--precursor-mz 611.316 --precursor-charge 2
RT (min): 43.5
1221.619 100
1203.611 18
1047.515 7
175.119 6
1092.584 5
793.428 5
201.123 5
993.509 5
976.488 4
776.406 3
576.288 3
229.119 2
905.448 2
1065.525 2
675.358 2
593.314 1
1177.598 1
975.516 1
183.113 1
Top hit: EVAETVFRDR
P(correct): 0.99
Calculated monoisotopic mass: 1220.6149 Da; Explained intensity: 86%; Bond coverage: 5 of 9; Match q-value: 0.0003; Species: Homo sapiens; Neutral mass: 1220.617 Da
Annotation: y1 (175.119), y4 (593.314), y6 (793.428), y8 (993.509), y9 (1092.584), b2 (229.119), b9 (1047.515), y4-NH3 (576.288), y5-NH3 (675.358), y6-NH3 (776.406), y7-NH3 (905.448), y8-NH3 (976.488), a2 (201.123), p (1221.619)

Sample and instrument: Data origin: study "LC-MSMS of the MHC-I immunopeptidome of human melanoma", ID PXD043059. The analysed material came from Homo sapiens. Experimental condition: extract: MHC class I immunoprecipitated peptides. No protease was used to prepare these peptides. MS instrument: orbitrap.